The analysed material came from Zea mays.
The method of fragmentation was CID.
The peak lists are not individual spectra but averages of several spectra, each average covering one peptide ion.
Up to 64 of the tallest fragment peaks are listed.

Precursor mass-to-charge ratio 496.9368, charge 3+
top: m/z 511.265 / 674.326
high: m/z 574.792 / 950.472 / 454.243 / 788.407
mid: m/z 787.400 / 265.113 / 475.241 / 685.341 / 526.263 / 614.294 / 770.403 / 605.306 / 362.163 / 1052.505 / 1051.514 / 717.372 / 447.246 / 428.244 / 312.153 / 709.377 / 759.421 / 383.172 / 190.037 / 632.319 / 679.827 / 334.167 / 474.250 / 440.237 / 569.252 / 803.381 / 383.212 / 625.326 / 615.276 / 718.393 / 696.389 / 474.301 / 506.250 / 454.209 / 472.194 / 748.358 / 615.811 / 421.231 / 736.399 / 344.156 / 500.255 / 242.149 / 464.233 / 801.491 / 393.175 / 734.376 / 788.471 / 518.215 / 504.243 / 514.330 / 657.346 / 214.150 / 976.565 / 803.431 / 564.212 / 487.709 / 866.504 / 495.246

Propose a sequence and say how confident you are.
LQVPTYLYGAAHR
Reliability: high, 99%

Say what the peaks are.
y3 (383.21) | y4 (454.24) | y5 (511.27) | y6 (674.33) | y7 (787.40) | y8 (950.47) | y9 (1051.51) | y9^2 (526.26) | y10^2 (574.79) | b2 (242.15) | y7-17 (770.40) | y11-17^2 (615.81) | y12-17^2 (679.83) | b4-17 (421.23) | b6-17 (685.34) | a2 (214.15) | int TY (265.11) | int LYG (334.17) | int PTY-18 (344.16) | int PTY (362.16) | int PTYL (475.24) | y9 iso1 (1052.51)

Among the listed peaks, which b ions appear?
b2.